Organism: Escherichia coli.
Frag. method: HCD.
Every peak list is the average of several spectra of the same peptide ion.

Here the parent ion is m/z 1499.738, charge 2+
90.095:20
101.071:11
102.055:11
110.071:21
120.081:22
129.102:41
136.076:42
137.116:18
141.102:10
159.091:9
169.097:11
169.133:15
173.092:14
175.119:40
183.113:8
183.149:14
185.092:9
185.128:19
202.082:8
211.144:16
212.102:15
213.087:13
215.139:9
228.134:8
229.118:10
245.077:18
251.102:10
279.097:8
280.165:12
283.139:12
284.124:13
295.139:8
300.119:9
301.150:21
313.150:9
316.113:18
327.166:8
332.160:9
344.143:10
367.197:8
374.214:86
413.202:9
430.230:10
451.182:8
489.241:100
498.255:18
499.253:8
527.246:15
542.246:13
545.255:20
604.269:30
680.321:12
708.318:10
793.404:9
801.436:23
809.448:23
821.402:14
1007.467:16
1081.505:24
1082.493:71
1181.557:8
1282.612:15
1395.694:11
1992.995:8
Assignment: KTAEDYLGEPVTEAVITVPAYFN(+0.98)DAQR (firm)
Chemical formula: C134H204N32O46 | Theoretical neutral mass: 2997.4607 Da | Matched intensity: 62% | Protein match: Chaperone protein DnaK (dnaK, P0A6Y8) | Location: 125-151 | Taxon: Escherichia coli
Assignments:
- 101.071: Imm-Q
- 102.055: Imm-E
- 120.081: Imm-F
- 136.076: Imm-Y
- 141.102: PA-CO internal
- 169.097: PA internal
- 173.092: TA internal
- 175.119: y1
- 215.139: IT internal
- 245.077: ED internal
- 251.102: DY-CO internal
- 279.097: DY internal
- 284.124: GEP internal
- 316.113: AED internal
- 332.160: PAY internal
- 374.214: y3
- 413.202: b4-NH3
- 430.230: b4
- 489.241: y4
- 498.255: PVTEA internal
- 499.253: PVTEA internal M+1
- 527.246: b5-H2O
- 545.255: b5
- 604.269: y5
- 680.321: a6
- 708.318: b6
- 793.404: a7
- 821.402: b7
- 1007.467: b9
- 1082.493: y9
- 1181.557: y10
- 1282.612: y11
- 1395.694: y12